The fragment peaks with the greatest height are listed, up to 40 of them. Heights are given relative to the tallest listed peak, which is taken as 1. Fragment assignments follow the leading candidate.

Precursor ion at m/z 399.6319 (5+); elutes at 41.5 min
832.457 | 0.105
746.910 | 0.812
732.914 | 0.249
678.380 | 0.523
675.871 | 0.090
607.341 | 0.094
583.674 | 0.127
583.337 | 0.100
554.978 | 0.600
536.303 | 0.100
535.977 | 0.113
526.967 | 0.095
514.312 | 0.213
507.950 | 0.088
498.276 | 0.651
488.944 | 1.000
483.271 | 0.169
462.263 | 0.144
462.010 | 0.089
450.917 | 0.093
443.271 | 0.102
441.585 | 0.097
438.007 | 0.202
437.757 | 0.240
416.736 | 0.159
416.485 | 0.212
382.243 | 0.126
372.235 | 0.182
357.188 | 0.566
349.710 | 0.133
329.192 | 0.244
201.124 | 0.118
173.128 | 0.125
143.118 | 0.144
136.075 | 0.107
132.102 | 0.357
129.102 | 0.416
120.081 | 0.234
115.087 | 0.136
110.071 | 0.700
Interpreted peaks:
mz,ion
132.10,y1
514.31,b9^2
678.38,b12^2
746.91,b13^2
498.28,b13^3
554.98,b15^3
201.12,y2-H2O
115.09,a2
110.07,imm. H
Suggested sequence: AAHQKKILHVDNHIGISI
Estimated confidence: 0.90
Other possibilities: none found
PTMs: none
Chemical formula: C89H148N28O24
Precursor error: +0.5 ppm
Share of listed intensity explained: 41%
Cleavages seen: 5 of 17
From protein: Proteasome subunit alpha type-1 (PSMA1, P25786)
Taxon: Homo sapiens
Precursor neutral mass: 1993.123 Da
Order not fixed by the main ion series: A1-H9, V10-N12, I14-G15, I16-S17

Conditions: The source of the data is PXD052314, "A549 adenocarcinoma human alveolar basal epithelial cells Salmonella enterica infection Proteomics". The study's record names Escherichia coli and Homo sapiens. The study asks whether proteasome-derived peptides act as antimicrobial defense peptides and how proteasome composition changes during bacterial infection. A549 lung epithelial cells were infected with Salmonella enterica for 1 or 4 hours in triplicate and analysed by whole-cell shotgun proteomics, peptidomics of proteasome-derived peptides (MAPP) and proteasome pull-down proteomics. The experiment did not involve protease digestion of the sample. Instrument used: Orbitrap Exploris 480. Fragmentation used: HCD.